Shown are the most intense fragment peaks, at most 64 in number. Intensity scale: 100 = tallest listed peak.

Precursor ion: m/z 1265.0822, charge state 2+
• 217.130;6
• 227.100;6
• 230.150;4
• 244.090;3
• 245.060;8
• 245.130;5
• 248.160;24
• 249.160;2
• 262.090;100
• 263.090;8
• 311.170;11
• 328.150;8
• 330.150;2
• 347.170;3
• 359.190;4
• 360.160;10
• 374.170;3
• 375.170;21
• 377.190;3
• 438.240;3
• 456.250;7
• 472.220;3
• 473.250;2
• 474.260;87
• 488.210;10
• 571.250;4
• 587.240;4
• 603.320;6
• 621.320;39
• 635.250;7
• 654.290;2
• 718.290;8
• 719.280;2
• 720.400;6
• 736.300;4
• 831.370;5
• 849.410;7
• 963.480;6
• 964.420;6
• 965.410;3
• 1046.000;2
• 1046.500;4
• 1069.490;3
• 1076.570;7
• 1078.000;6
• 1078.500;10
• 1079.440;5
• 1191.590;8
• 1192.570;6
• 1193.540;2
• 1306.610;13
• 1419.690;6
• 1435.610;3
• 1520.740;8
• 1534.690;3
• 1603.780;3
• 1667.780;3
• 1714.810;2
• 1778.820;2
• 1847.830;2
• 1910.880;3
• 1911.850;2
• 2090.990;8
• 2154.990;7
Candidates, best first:
- NM(+15.99)IPFDQM(+15.99)TIDDLNEVFPETK	secure
Chemical formula: C110H169N25O39S2
Calculated monoisotopic mass: 2528.1451 Da
Share of listed intensity explained: 79%
Bond coverage: 15 of 20
Protein: ATP synthase peripheral stalk subunit d, mitochondrial (Atp5pd, P31399)
Location: 124-144
Taxon: Rattus norvegicus
Measured neutral mass: 2528.150 Da
Order not fixed by the main ion series: N1-M2, D6-Q7, N14-E15, P18-E19, T20-K21
Peak annotations:
262.090: b2
474.260: y4
621.320: y5
248.160: y2
375.170: b3
1306.610: y11
311.170: b3-CH4SO
1078.500: y18++ M+1
328.150: internal PET
1191.590: y10
1520.740: y13
245.060: b2-NH3
2090.990: y18-CH4SO
1076.570: y9
2154.990: y18
635.250: internal PFDQM(+15.99)
456.250: y4-H2O
963.480: y8
1078.000: y18++
720.400: y6
603.320: y5-H2O
1419.690: y12
245.130: internal PF
230.150: y2-H2O
736.300: internal PFDQM(+15.99)T
359.190: y3-H2O
1046.500: y18-CH4SO++ M+1
347.170: a3
1435.610: b12-H2O
1910.880: y16
374.170: internal FPE
1603.780: y14-CH4SO
1667.780: y14
1069.490: y18-NH3++
472.220: b4
1778.820: y15-NH3
1046.000: y18-CH4SO++

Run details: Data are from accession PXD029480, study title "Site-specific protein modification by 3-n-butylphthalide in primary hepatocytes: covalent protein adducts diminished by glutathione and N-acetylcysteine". The sample material stems from Rattus norvegicus. Cleavage enzyme: trypsin. These spectra were measured on Q Exactive HF-X.